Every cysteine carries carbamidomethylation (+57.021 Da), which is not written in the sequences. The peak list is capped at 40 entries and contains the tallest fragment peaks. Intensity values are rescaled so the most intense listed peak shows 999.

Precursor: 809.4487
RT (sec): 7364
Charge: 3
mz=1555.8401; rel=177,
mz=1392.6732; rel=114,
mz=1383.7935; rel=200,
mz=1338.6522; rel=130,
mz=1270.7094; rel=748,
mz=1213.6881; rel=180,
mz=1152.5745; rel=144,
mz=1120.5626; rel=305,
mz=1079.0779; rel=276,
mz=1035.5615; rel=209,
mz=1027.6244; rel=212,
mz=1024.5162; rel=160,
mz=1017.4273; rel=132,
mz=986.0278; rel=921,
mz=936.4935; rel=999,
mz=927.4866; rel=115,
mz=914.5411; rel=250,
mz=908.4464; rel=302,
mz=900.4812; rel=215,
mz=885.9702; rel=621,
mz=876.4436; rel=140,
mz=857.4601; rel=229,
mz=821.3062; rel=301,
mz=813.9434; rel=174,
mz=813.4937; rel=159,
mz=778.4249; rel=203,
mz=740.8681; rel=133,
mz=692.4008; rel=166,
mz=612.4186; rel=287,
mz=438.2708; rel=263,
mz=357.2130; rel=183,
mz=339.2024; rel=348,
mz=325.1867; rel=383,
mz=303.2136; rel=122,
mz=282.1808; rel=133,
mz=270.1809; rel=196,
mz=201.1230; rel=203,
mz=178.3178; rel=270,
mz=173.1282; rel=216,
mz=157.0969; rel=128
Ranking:
- GVLSVVTGSAGDIGGELTSNPIVRK (confidence 99%)
PTMs: none
Elemental formula: C104H180N30O36
Calculated monoisotopic mass: 2425.3177 Da
Precursor error: +2.7 ppm
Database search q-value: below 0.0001
Observed mass: 2425.324 Da
Annotation: y(2) 303.2136, y(5) 612.4186, y(7) 813.4937, y(8) 914.5411, y(9) 1027.6244, y(11) 1213.6881, y(12) 1270.7094, y(13) 1383.7935, y(13) 2+ 692.4008, y(15) 1555.8401, y(15) 2+ 778.4249, y(16) 2+ 813.9434, y(17) 2+ 857.4601, y(18) 2+ 885.9702, y(19) 2+ 936.4935, y(20) 2+ 986.0278, y(21) 2+ 1035.5615, y(22) 2+ 1079.0779, b(2) 157.0969, b(3) 270.1809, b(4) 357.2130, y(19)-H2O 2+ 927.4866, b(4)-H2O 339.2024, b(5)-H2O 438.2708, int(LS-CO) 173.1282, int(LS) 201.1230, int(NPI) 325.1867

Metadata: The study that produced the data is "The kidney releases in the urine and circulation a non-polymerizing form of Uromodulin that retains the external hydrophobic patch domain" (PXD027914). Sample details: organism: Homo sapiens; method: Orbitrap Fusion Lumos, trypsin digest, EThcD. Cleavage enzyme: trypsin. Fragmentation used: HCD.